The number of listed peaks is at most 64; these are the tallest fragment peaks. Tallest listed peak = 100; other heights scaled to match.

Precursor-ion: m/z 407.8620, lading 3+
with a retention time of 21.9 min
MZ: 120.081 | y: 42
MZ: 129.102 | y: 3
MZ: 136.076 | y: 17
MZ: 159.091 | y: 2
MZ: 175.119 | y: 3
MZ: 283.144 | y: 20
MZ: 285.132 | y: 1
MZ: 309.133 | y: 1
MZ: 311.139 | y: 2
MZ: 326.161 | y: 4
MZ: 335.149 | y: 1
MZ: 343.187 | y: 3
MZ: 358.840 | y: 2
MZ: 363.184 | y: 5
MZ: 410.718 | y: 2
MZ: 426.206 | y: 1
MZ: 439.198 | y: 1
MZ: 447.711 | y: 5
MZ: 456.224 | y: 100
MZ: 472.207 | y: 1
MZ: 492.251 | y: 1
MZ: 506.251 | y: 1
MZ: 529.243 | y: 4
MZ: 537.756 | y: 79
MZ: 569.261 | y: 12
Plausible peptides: {"FYWRPHC[Carbamidomethyl]R": "confident, 99%"}
Chemical formula: C57H76N18O11S
Explained intensity: 96%
Bonds covered: 7 of 7
Ion assignments:
175.119 y1
335.149 y2
472.207 y3
569.261 y4
285.132 y4^2
363.184 y5^2
456.224 y6^2
537.756 y7^2
358.840 y7^3
311.139 b2
447.711 y6-NH3^2
529.243 y7-NH3^2
283.144 a2
343.187 int(WR)
506.251 int(YWR)
120.081 immonium F
136.076 immonium Y
159.091 immonium W

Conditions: Dissociation method: HCD. Origin: chemical peptide synthesis.